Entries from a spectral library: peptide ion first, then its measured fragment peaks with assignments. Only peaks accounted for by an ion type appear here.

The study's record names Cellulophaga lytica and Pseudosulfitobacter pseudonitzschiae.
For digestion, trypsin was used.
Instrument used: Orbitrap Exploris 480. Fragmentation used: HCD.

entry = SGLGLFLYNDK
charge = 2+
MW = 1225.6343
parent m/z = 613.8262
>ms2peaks
* {120.081, 15} <immonium F>
* {129.102, 26} <y1-H2O>
* {130.087, 20} <y1-NH3>
* {145.062, 9} <b2>
* {147.113, 45} <y1>
* {258.146, 17} <b3>
* {262.140, 9} <y2>
* {297.157, 9} <b4-H2O>
* {315.167, 31} <b4>
* {318.182, 10} <int GLF>
* {376.181, 27} <y3>
* {400.255, 28} <a5>
* {410.241, 11} <b5-H2O>
* {428.249, 11} <b5>
* {539.246, 60} <y4>
* {557.311, 10} <b6-H2O>
* {652.335, 48} <y5>
* {799.397, 100} <y6>
* {969.501, 94} <y8>
END
Chance of being right: 0.99

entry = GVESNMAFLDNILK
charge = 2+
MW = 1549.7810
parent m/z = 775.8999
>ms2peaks
* {102.055, 12} <immonium E>
* {120.081, 27} <immonium F>
* {129.102, 84} <a2>
* {130.087, 7} <y1-NH3>
* {147.113, 12} <y1>
* {157.097, 45} <b2>
* {202.083, 7} <int SN>
* {227.176, 6} <int IL>
* {233.165, 28} <int FL-CO>
* {260.198, 13} <y2>
* {261.160, 22} <int FL>
* {286.139, 15} <b3>
* {313.114, 12} <int ESN-H2O>
* {331.126, 8} <int ESN>
* {333.124, 6} <int SNM>
* {343.161, 7} <int LDN>
* {470.187, 14} <b5-NH3>
* {487.323, 18} <y4>
* {490.231, 6} <int FLDN>
* {601.229, 11} <b6-NH3>
* {602.352, 35} <y5>
* {618.253, 9} <b6>
* {715.437, 41} <y6>
* {862.505, 82} <y7>
* {933.542, 100} <y8>
* {1064.583, 46} <y9>
* {1178.626, 27} <y10>
* {1248.627, 8} <y11-NH3>
* {1265.658, 41} <y11>
* {1394.713, 13} <y12>
END
Chance of being right: 0.99

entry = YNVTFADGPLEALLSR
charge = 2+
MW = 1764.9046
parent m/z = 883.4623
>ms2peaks
* {120.081, 7} <immonium F>
* {136.076, 27} <immonium Y>
* {173.129, 3} <int VT-CO>
* {175.119, 4} <y1>
* {186.124, 3} <int NV-CO>
* {201.123, 6} <int VT>
* {214.119, 4} <int NV>
* {221.129, 3} <int TF-CO>
* {249.124, 4} <int TF>
* {250.119, 8} <a2>
* {261.087, 9} <b2-NH3>
* {262.152, 10} <y2>
* {278.114, 100} <b2>
* {297.157, 9} <int NVT-H2O>
* {315.166, 3} <int NVT>
* {320.162, 4} <int TFA>
* {375.236, 8} <y3>
* {377.182, 23} <b3>
* {435.189, 3} <int TFAD>
* {460.220, 15} <b4-H2O>
* {461.202, 5} <b4-NH3>
* {478.228, 16} <b4>
* {488.321, 7} <y4>
* {559.356, 15} <y5>
* {607.292, 7} <b5-H2O>
* {625.304, 6} <b5>
* {678.328, 4} <b6-H2O>
* {679.315, 4} <b6-NH3>
* {688.403, 6} <y6>
* {696.338, 4} <b6>
* {898.540, 29} <y8>
* {955.559, 94} <y9>
* {1052.572, 3} <y10-H2O>
* {1070.584, 68} <y10>
* {1141.623, 92} <y11>
* {1270.684, 3} <y12-H2O>
* {1288.688, 64} <y12>
* {1371.730, 5} <y13-H2O>
* {1389.741, 65} <y13>
* {1488.802, 8} <y14>
END
Chance of being right: 0.99

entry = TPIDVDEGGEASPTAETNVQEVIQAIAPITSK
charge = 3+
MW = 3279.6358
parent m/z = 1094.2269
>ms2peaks
* {129.102, 8} <y1-H2O>
* {147.113, 5} <y1>
* {234.146, 6} <y2>
* {242.151, 12} <int IQ>
* {258.110, 10} <int QE>
* {312.192, 9} <b3>
* {313.188, 8} <int IQA>
* {335.193, 27} <y3>
* {357.178, 10} <int VQE>
* {427.222, 8} <b4>
* {470.262, 5} <int QEVI>
* {526.286, 7} <b5>
* {545.330, 100} <y5>
* {616.368, 82} <y6>
* {641.312, 7} <b6>
* {729.453, 31} <y7>
* {770.360, 11} <b7>
* {827.382, 6} <b8>
* {884.400, 8} <b9>
* {911.517, 8} <y9-NH3>
* {928.552, 31} <y9>
* {1013.444, 16} <b10>
* {1041.639, 30} <y10>
* {1084.482, 28} <b11>
* {1140.701, 17} <y11>
* {1153.505, 22} <b12-H2O>
* {1171.515, 38} <b12>
* {1269.742, 13} <y12>
* {1397.811, 16} <y13>
* {1440.660, 6} <b15>
* {1569.708, 5} <b16>
END
Chance of being right: 0.98

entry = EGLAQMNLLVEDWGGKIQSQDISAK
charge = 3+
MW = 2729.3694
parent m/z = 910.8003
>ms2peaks
* {101.071, 9} <immonium Q>
* {129.102, 12} <y1-H2O>
* {147.113, 8} <y1>
* {169.061, 9} <b2-H2O>
* {187.071, 46} <b2>
* {200.103, 24} <int AQ>
* {218.150, 9} <y2>
* {272.161, 8} <a3>
* {282.145, 35} <b3-H2O>
* {300.156, 47} <b3>
* {305.182, 35} <y3>
* {341.219, 12} <int NLL>
* {353.183, 34} <b4-H2O>
* {359.176, 15} <int MNL>
* {370.208, 15} <int GLAQ>
* {371.192, 19} <b4>
* {418.267, 24} <y4>
* {472.257, 7} <int MNLL>
* {481.240, 31} <b5-H2O>
* {499.253, 12} <b5>
* {533.293, 9} <y5>
* {612.282, 12} <b6-H2O>
* {616.341, 9} <y12++>
* {630.293, 8} <b6>
* {709.376, 25} <y13++>
* {748.387, 24} <y7>
* {766.889, 18} <y14++>
* {822.400, 10} <y15-H2O++>
* {831.411, 39} <y15++>
* {839.407, 18} <b8-H2O>
* {857.416, 7} <b8>
* {876.444, 25} <y8>
* {880.945, 73} <y16++>
* {937.488, 77} <y17++>
* {989.530, 25} <y9>
* {994.030, 35} <y18++>
* {1042.538, 10} <y19-NH3++>
* {1051.055, 81} <y19++>
* {1108.054, 8} <y20-NH3++>
* {1116.576, 100} <y20++>
* {1171.597, 8} <y21-H2O++>
* {1172.094, 34} <y21-NH3++>
* {1174.642, 12} <y11>
* {1180.605, 41} <y21++>
* {1216.122, 43} <y22++>
* {1231.668, 29} <y12>
* {1417.738, 16} <y13>
* {1532.770, 12} <y14>
* {1661.815, 16} <y15>
END
Chance of being right: 0.99